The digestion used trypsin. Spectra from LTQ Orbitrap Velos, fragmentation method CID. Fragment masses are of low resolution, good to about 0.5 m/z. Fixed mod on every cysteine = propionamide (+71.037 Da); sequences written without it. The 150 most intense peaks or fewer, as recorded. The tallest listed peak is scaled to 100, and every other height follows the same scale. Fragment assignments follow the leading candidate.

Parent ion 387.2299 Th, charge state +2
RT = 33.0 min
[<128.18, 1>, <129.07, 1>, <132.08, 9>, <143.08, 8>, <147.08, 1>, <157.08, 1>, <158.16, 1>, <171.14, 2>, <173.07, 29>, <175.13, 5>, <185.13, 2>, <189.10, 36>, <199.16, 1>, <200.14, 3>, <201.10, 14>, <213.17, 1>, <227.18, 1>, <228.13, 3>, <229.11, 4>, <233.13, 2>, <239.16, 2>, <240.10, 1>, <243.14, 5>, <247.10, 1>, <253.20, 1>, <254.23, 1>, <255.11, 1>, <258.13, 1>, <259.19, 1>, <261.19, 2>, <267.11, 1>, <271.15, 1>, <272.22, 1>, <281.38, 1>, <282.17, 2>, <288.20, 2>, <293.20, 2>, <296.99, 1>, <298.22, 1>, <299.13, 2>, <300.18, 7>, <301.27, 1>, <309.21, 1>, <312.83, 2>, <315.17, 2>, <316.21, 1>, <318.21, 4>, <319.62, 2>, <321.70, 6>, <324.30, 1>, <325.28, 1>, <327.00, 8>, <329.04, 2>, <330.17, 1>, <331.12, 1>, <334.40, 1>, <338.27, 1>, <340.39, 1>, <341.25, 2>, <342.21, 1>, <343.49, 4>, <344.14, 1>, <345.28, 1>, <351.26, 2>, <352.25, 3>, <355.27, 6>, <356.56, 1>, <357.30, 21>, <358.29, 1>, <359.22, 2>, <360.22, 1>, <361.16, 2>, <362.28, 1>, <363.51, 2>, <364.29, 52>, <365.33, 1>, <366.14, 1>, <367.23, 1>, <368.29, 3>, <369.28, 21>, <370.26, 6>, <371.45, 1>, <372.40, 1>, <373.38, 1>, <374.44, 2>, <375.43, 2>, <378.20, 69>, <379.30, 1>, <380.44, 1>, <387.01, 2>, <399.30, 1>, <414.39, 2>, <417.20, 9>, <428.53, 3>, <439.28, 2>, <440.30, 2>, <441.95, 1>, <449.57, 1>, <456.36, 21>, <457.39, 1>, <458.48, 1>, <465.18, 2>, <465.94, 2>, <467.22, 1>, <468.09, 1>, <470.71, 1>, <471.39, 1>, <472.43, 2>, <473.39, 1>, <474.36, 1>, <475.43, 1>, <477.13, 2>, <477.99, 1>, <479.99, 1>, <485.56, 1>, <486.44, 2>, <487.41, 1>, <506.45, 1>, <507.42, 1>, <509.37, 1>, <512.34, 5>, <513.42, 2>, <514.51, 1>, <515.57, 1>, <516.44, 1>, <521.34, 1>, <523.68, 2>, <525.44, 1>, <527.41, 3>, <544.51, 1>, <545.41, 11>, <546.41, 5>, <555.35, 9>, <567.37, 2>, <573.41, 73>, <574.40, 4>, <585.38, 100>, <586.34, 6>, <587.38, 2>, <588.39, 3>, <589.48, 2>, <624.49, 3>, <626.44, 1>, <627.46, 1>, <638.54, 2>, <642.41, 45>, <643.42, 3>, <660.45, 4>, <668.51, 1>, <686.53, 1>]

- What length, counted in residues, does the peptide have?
  Residues: 7.

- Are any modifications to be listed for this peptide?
  No, there is none to report.

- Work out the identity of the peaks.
  132.08 is y1+ | 189.10 is y2+ | 318.21 is y3+ | 417.20 is y4+ | 573.41 is y5+ | 201.10 is b2+ | 357.30 is b3+ | 456.36 is b4+ | 585.38 is b5+ | 642.41 is b6+ | 171.14 is y2-H2O+ | 300.18 is y3-H2O+ | 555.35 is y5-H2O+ | 439.28 is b4-NH3+ | 173.07 is a2+ | 378.20 is precursor-H2O++ | 358.29 is b3+ 13C | 457.39 is b4+ 13C | 574.40 is y5+ 13C | 586.34 is b5+ 13C | 643.42 is b6+ 13C

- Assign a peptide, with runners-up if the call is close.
  SLRVEGL
ID confidence: 99%

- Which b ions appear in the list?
  b2, b3, b4, b5 and b6.